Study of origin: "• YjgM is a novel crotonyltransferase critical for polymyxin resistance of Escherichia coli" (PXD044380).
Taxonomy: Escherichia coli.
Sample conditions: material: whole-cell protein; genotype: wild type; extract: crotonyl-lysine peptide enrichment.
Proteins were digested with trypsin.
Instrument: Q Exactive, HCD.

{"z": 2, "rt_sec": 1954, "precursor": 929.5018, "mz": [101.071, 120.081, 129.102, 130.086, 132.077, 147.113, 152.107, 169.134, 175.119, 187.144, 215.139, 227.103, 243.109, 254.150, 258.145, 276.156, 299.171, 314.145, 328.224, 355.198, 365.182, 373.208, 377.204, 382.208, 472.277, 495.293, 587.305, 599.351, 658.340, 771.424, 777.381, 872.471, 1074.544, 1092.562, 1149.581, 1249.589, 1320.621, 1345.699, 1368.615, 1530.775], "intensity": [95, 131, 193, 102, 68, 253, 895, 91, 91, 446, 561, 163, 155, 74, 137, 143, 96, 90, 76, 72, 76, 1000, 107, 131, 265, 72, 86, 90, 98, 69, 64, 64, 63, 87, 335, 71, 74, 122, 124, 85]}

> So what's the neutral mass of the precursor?
That works out to 1856.989 Da: (m/z − 1.00728) × 2.

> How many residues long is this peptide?
Peptide length = 17 residues.

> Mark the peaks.
mz,ion
101.071,imm(Q)
129.102,y1-H2O
130.086,y1-NH3
147.113,y1
187.144,a2
215.139,b2
227.103,internal PE
254.150,internal K[+68.0262]G
258.145,y2-H2O
276.156,y2
299.171,internal LGQ
328.224,b3
355.198,y3-H2O
373.208,y3
382.208,internal GQK[+68.0262]
472.277,y4
495.293,b5-H2O
587.305,y5
658.340,y6
771.424,y7
872.471,y8
1074.544,y10-H2O
1092.562,y10
1149.581,y11
1345.699,y12
1530.775,y14

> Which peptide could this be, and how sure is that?
TLLGQK[+68.0262]GYGTLADVPEK - almost certain, 99%

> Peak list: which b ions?
b2 and b3.

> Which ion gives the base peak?
The ion observed at m/z 373.208 is y3. It represents the last 3 residues (PEK), charge 1+.

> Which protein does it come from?
Uncharacterized protein YccU (yccU, P75874), residues 54 to 70.

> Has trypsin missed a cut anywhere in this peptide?
Zero.